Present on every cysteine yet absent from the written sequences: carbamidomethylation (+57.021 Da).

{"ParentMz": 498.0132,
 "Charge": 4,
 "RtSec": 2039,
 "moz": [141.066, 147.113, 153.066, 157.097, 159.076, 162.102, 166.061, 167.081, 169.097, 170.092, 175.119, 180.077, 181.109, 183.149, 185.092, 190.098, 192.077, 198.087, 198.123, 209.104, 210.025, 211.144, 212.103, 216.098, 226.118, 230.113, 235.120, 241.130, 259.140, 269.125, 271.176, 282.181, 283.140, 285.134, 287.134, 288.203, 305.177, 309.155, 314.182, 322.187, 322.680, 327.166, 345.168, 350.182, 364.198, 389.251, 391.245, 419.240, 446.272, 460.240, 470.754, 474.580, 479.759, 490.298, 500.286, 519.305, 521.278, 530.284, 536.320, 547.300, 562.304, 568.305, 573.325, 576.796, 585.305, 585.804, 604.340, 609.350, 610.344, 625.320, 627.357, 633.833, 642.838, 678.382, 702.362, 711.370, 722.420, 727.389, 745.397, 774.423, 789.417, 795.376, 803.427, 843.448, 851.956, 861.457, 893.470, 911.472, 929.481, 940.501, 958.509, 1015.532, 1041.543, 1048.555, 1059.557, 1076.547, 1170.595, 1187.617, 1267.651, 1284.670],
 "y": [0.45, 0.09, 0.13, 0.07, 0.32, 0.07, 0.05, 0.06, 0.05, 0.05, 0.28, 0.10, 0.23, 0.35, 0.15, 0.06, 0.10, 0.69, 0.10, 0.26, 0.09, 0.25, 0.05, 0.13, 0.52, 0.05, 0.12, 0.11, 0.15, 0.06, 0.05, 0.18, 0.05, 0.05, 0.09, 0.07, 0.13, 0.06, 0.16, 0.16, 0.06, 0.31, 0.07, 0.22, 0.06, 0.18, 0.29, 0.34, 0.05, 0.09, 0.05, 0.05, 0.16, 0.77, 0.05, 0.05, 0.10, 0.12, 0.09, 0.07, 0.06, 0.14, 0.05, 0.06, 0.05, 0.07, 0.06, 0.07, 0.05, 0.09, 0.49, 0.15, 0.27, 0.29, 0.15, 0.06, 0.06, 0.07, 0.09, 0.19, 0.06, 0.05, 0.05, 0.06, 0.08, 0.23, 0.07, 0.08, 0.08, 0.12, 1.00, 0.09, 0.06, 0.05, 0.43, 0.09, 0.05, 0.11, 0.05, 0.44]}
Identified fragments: 175.119 = y1 +R, 288.203 = y2 +L, 389.251 = y3 +T, 490.298 = y4 +T, 627.357 = y5 +H, 314.182 = y5(2+), 774.423 = y6 +F, 861.457 = y7 +S, 958.509 = y8 +P, 479.759 = y8(2+), 1059.557 = y9 +T, 530.284 = y9(2+), 1187.617 = y10 +Q, 1284.670 = y11 +P, 642.838 = y11(2+), 711.370 = y12(2+) +H, 474.580 = y12(3+), 803.427 = y14(2+) +LA, 851.956 = y15(2+) +P, 159.076 = b2 +GT, 216.098 = b3 +G, 287.134 = b4 +A, 568.305 = b7 +PLA, 271.176 = y2-NH3, 609.350 = y5-H2O, 305.177 = y5-H2O(2+), 843.448 = y7-H2O, 940.501 = y8-H2O, 470.754 = y8-H2O(2+), 1041.543 = y9-H2O, 521.278 = y9-H2O(2+), 1170.595 = y10-NH3, 585.305 = y10-H2O(2+), 585.804 = y10-NH3(2+), 1267.651 = y11-NH3, 633.833 = y11-H2O(2+), 702.362 = y12-H2O(2+), 141.066 = b2-H2O, 198.087 = b3-H2O, 269.125 = b4-H2O, 259.140 = a4, 157.097 = internal-PS-CO, 167.081 = internal-PS-H2O, 169.097 = internal-AP, 181.109 = internal-AH-CO, 183.149 = internal-PL-CO, 185.092 = internal-PS, 198.123 = internal-PQ-CO, 209.104 = internal-AH, 211.144 = internal-PL, 212.103 = internal-QT-H2O, 226.118 = internal-PQ, 230.113 = internal-QT, 235.120 = internal-HP, 282.181 = internal-APL, 285.134 = internal-FH, 309.155 = internal-PQT-H2O, 322.187 = internal-LAH, 327.166 = internal-PQT, 419.240 = internal-PLAH
Interpretation: GTGAPLAHPQTPSFHTTLR - secure, 99%
Theoretical neutral mass: 1988.0228 Da | Precursor error: +0.4 ppm | Matched intensity: 77% | Bonds covered: 16 of 18 | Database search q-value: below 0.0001 | Source protein: Uncharacterized protein (IQCN, A0AC11ESG5) | Taxon: Ovis aries | Measured neutral mass: 1988.024 Da | Order not fixed by the main ion series: G1-T2, L6-A7

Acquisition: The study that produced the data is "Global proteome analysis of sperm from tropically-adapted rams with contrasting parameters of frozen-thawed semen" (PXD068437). Material from Ovis aries was analysed. Sample conditions: strain: hair sheep. The digest was prepared with trypsin. The instrument was Q Exactive Plus.